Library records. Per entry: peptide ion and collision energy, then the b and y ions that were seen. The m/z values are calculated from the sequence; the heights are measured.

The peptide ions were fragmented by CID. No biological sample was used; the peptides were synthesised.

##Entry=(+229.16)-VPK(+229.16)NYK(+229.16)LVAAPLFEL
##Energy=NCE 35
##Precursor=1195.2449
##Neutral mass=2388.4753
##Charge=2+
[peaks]
408.213 10 <y3>
618.350 150 <y5>
689.387 50 <y6>
766.002 400 <b7^2+>
783.549 30 <b3>
815.537 539 <b8^2+>
851.055 769 <b9^2+>
886.574 999 <b10^2+>
897.592 40 <b4>
935.100 90 <b11^2+>
972.576 10 <y9>
982.603 20 <y13^2+>
991.642 430 <b12^2+>
1031.129 539 <y14^2+>
1060.656 40 <b5>
1065.176 260 <b13^2+>
1129.698 719 <b14^2+>
1329.834 30 <y10>
1417.913 60 <b6>
1492.898 20 <y11>
1530.997 90 <b7>
1606.941 20 <y12>
1630.066 130 <b8>
1701.103 170 <b9>
1772.140 300 <b10>

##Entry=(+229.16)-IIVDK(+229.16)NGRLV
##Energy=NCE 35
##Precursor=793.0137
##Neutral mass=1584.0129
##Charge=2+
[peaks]
231.170 22 <y2>
343.254 230 <b1>
387.271 11 <y3>
444.293 33 <y4>
456.338 241 <b2>
458.301 406 <y6^2+>
514.349 33 <b5^2+>
515.814 33 <y7^2+>
555.407 132 <b3>
558.336 66 <y5>
565.348 22 <y8^2+>
571.371 33 <b6^2+>
599.882 187 <b7^2+>
621.890 55 <y9^2+>
670.434 999 <b4>
677.932 670 <b8^2+>
734.474 571 <b9^2+>
915.594 889 <y6>
1027.692 55 <b5>
1030.621 132 <y7>
1129.689 165 <y8>
1141.734 44 <b6>
1198.756 33 <b7>
1242.773 285 <y9>

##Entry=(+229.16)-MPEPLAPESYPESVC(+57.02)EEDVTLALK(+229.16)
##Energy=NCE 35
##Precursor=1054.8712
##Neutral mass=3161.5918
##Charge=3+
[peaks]
361.211 61 <b1>
376.276 438 <y1>
489.360 530 <y2>
559.337 41 <y8^2+>
560.397 489 <y3>
587.306 184 <b3>
673.481 245 <y4>
703.874 20 <y10^2+>
774.529 448 <y5>
796.924 10 <y12^2+>
797.443 255 <b5>
868.480 999 <b6>
873.597 51 <y6>
909.971 184 <y14^2+>
988.624 82 <y7>
991.503 51 <y15^2+>
1035.019 51 <y16^2+>
1094.575 71 <b8>
1099.540 10 <y17^2+>
1117.667 71 <y8>
1148.067 245 <y18^2+>
1181.607 92 <b9>
1183.585 82 <y19^2+>
1246.709 61 <y9>
1288.654 20 <y21^2+>
1344.671 642 <b10>
1401.701 20 <y23^2+>
1406.740 143 <y10>
1570.766 51 <b12>
1592.840 41 <y12>
1657.798 20 <b13>
1756.866 92 <b14>
1818.936 31 <y14>

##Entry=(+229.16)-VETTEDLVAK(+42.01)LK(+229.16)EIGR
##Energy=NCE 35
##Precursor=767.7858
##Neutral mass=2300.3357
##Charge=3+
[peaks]
232.140 20 <y2>
329.239 90 <b1>
345.224 140 <y3>
416.266 20 <y5^2+>
458.281 130 <b2>
472.808 30 <y6^2+>
474.267 60 <y4>
557.861 40 <y7^2+>
559.329 80 <b3>
593.379 130 <y8^2+>
642.914 80 <y9^2+>
660.377 60 <b4>
679.374 30 <b10^2+>
699.456 999 <y10^2+>
735.916 130 <b11^2+>
756.969 80 <y11^2+>
789.419 80 <b5>
821.490 50 <y12^2+>
831.525 100 <y5>
872.014 60 <y13^2+>
904.446 639 <b6>
914.545 190 <b12^2+>
922.538 270 <y14^2+>
944.609 110 <y6>
979.067 470 <b13^2+>
987.059 330 <y15^2+>
1017.530 180 <b7>
1035.609 100 <b14^2+>
1064.119 240 <b15^2+>
1114.715 80 <y7>
1116.599 120 <b8>
1185.752 140 <y8>
1187.636 100 <b9>
1284.820 40 <y9>
1357.741 30 <b10>
1397.904 10 <y10>
1470.825 20 <b11>
1512.931 10 <y11>

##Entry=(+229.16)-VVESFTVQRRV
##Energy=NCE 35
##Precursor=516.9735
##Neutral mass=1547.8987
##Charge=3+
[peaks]
274.187 20 <y2>
329.239 80 <b1>
379.735 20 <y6^2+>
428.307 80 <b2>
430.288 20 <y3>
453.269 30 <y7^2+>
496.785 999 <y8^2+>
557.350 470 <b3>
558.347 170 <y4>
561.307 40 <y9^2+>
610.841 100 <y10^2+>
638.367 120 <b9^2+>
644.382 220 <b4>
716.417 30 <b10^2+>
791.450 100 <b5>
892.498 40 <b6>

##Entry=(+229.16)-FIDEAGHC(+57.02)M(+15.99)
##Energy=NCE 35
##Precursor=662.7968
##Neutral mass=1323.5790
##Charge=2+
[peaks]
326.084 256 <y2>
377.239 51 <b1>
463.143 102 <y3>
490.323 51 <b2>
500.258 435 <b7^2+>
520.164 77 <y4>
580.274 999 <b8^2+>
591.201 154 <y5>
605.350 487 <b3>
720.244 154 <y6>
734.392 230 <b4>
805.429 179 <b5>
835.271 26 <y7>
862.451 384 <b6>
948.355 26 <y8>
999.510 538 <b7>

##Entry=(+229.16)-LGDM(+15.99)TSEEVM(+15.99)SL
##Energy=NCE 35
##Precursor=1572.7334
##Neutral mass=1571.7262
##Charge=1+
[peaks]
515.303 598 <b3>
662.338 62 <b4>
763.386 93 <b5>
850.418 113 <b6>
979.460 288 <b7>
1058.438 51 <y9>
1108.503 669 <b8>
1207.571 999 <b9>
1230.486 21 <y11>
1354.607 278 <b10>
1441.639 175 <b11>

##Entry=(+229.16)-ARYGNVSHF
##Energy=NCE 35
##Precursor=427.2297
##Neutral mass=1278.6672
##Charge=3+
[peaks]
166.086 210 <y1>
229.158 20 <b2^2+>
301.207 20 <b1>
303.145 70 <y2>
310.690 20 <b3^2+>
330.659 20 <y6^2+>
339.200 20 <b4^2+>
390.177 50 <y3>
396.222 110 <b5^2+>
412.190 120 <y7^2+>
445.756 170 <b6^2+>
457.308 10 <b2>
489.246 949 <y4>
490.241 649 <y8^2+>
557.801 999 <b8^2+>
603.289 20 <y5>
660.310 10 <y6>
977.537 50 <b7>

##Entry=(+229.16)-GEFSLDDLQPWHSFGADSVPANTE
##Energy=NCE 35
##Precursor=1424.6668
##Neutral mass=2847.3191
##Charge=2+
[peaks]
416.234 20 <b2>
531.241 250 <y5>
563.303 40 <b3>
630.309 10 <y6>
650.335 60 <b4>
717.341 10 <y7>
763.419 60 <b5>
827.907 60 <b12^2+>
871.423 70 <b13^2+>
878.446 430 <b6>
944.957 20 <b14^2+>
973.468 50 <b15^2+>
985.948 10 <y18^2+>
993.473 689 <b7>
1008.986 100 <b16^2+>
1066.500 470 <b17^2+>
1106.557 210 <b8>
1107.495 80 <y11>
1110.016 160 <b18^2+>
1159.550 240 <b19^2+>
1194.527 20 <y12>
1208.076 50 <b20^2+>
1217.053 70 <y22^2+>
1234.615 999 <b9>
1243.595 70 <b21^2+>
1300.616 130 <b22^2+>
1331.668 130 <b10>
1351.140 50 <b23^2+>
1517.747 170 <b11>
1614.718 290 <y15>
1654.806 200 <b12>
1741.838 60 <b13>
1742.777 30 <y16>
1855.861 130 <y17>
1888.907 70 <b14>
1945.928 20 <b15>
1970.888 100 <y18>

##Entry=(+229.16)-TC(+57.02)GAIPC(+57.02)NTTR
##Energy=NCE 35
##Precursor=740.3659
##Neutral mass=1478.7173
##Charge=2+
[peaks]
276.167 110 <y2>
331.218 150 <b1>
374.674 40 <y6^2+>
377.214 20 <y3>
431.216 10 <y7^2+>
491.257 150 <y4>
548.270 160 <b3>
575.261 20 <y10^2+>
619.307 999 <b4>
651.288 60 <y5>
732.391 919 <b5>
748.341 719 <y6>
829.444 20 <b6>
861.425 210 <y7>
932.462 110 <y8>
989.483 310 <y9>
1103.518 70 <b8>
1149.514 360 <y10>
1204.565 50 <b9>
1305.613 90 <b10>

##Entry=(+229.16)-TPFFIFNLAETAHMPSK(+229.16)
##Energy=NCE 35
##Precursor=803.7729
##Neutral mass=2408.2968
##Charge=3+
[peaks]
331.218 50 <b1>
376.276 130 <y1>
414.734 60 <y5^2+>
450.252 10 <y6^2+>
463.308 30 <y2>
500.776 30 <y7^2+>
560.361 999 <y3>
565.297 20 <y8^2+>
575.339 30 <b3>
600.816 20 <y9^2+>
657.358 20 <y10^2+>
691.401 360 <y4>
714.379 240 <y11^2+>
722.407 90 <b4>
787.914 60 <y12^2+>
828.460 180 <y5>
835.492 160 <b5>
844.456 20 <y13^2+>
859.959 619 <b13^2+>
899.497 60 <y6>
917.990 30 <y14^2+>
925.479 619 <b14^2+>
974.005 20 <b15^2+>
982.560 50 <b6>
991.524 20 <y15^2+>
1000.545 40 <y7>
1017.521 10 <b16^2+>
1040.050 210 <y16^2+>
1096.603 70 <b7>
1129.587 50 <y8>
1200.624 20 <y9>
1209.687 40 <b8>
1280.724 30 <b9>
1409.767 30 <b10>
1510.814 20 <b11>
1581.851 80 <b12>

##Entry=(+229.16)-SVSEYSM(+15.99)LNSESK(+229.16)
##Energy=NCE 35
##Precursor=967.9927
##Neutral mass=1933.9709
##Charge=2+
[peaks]
317.202 222 <b1>
376.276 278 <y1>
416.271 389 <b2>
463.308 916 <y2>
503.303 278 <b3>
592.350 194 <y3>
632.345 999 <b4>
679.382 638 <y4>
716.845 28 <y10^2+>
793.425 777 <y5>
795.409 805 <b5>
882.441 666 <b6>
906.509 555 <y6>
1029.476 305 <b7>
1053.545 139 <y7>
1140.577 527 <y8>
1142.560 416 <b8>
1256.603 278 <b9>
1303.640 472 <y9>
1343.635 55 <b10>
1432.683 83 <y10>
1472.678 444 <b11>
1519.715 333 <y11>
1559.710 111 <b12>
1618.783 83 <y12>

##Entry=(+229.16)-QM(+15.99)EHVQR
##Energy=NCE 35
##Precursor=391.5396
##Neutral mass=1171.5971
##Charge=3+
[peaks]
175.119 143 <y1>
270.156 428 <y4^2+>
303.178 428 <y2>
402.246 999 <y3>
499.750 143 <b6^2+>
505.264 143 <b2>
539.305 285 <y4>
634.307 285 <b3>